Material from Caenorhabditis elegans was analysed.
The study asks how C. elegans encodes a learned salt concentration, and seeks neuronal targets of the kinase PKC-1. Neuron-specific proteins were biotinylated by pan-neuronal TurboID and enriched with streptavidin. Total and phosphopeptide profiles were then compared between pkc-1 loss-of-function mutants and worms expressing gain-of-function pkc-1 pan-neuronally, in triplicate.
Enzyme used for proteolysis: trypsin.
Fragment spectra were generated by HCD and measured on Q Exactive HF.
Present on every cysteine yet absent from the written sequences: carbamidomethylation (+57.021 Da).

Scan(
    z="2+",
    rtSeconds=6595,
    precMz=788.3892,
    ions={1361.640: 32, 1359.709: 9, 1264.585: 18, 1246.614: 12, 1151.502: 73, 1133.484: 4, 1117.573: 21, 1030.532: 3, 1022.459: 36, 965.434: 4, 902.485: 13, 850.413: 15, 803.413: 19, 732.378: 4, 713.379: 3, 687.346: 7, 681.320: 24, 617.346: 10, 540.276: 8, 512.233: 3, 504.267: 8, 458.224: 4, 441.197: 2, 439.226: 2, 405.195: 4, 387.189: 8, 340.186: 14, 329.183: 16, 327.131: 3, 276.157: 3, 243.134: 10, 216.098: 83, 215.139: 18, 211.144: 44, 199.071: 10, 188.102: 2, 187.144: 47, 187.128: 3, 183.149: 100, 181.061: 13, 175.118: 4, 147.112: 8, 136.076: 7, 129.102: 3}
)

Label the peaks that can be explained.
  175.118 y1 +R
  439.226 y3 +YT
  540.276 y4 +T
  687.346 y5 +F
  850.413 y6 +Y
  965.434 y7 +D
  1022.459 y8 +G
  1151.502 y9 +E
  1264.585 y10 +I
  1361.640 y11 +P
  681.320 y11^2
  215.139 b2 +TI
  1133.484 y9-18
  187.144 a2
  183.149 int(IP-28)
  211.144 int(IP)
  243.134 int(IE)
  340.186 int(PIE)
  512.233 int(PIEGD)
  136.076 immonium Y

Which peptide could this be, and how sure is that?
1) TIPIEGDYFTYTR | 99%
Apparently also in the isolation window: SQLESQVADLVEEK, 2+, precursor 787.90. Ions: y1 147.112, b2 216.098, y2 276.157, b3 329.183, y3 405.195, b4 458.224, y4 504.267, y5 617.346, y6 732.378, y7 803.413, y8 902.485, y10 1117.573, y11 1246.614, y12 1359.709